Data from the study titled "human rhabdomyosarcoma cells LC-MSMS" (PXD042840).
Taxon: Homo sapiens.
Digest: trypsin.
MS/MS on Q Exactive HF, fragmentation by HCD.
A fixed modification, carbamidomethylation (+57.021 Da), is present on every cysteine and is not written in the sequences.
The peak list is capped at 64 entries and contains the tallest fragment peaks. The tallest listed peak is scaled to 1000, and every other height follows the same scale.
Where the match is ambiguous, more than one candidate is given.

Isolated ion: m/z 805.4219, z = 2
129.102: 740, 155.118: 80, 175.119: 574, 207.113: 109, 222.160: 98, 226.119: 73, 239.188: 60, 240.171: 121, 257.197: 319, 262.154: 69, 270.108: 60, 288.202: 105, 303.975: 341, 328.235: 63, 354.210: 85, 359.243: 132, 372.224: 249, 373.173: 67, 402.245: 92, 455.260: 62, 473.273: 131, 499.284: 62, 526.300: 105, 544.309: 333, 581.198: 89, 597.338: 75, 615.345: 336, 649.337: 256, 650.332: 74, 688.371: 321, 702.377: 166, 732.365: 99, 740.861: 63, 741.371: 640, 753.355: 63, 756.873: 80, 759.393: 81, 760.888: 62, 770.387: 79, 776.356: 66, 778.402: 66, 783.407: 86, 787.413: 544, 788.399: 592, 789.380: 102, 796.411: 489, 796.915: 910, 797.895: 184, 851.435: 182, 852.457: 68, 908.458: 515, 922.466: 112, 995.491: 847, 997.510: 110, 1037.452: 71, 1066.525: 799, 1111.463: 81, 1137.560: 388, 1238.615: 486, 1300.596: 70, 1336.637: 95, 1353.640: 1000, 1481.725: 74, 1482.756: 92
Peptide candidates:
* KKDTAASGYGTQNIR (near certain)
Theoretical neutral mass: 1608.8220 Da
Precursor error: +4.5 ppm
Bonds covered: 12 of 14
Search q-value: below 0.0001
Interpreted peaks: y1 (175.119), b2-H2O (239.188), b2-NH3 (240.171), b2 (257.197), y2 (288.202), b3-H2O (354.210), b3 (372.224), y3 (402.245), b4-H2O (455.260), b4 (473.273), b5-H2O (526.300), b5 (544.309), b6-H2O (597.338), b6 (615.345), y6 (688.371), b7 (702.377), y14-H2O^2+ (732.365), y14^2+ (741.371), b8 (759.393), p-H2O^2+ (796.411), p-H2O^2+ 13C (796.915), y7 (851.435), y8 (908.458), b9 (922.466), y9 (995.491), y10 (1066.525), y11 (1137.560), y12 (1238.615), y13 (1353.640), y14 (1481.725)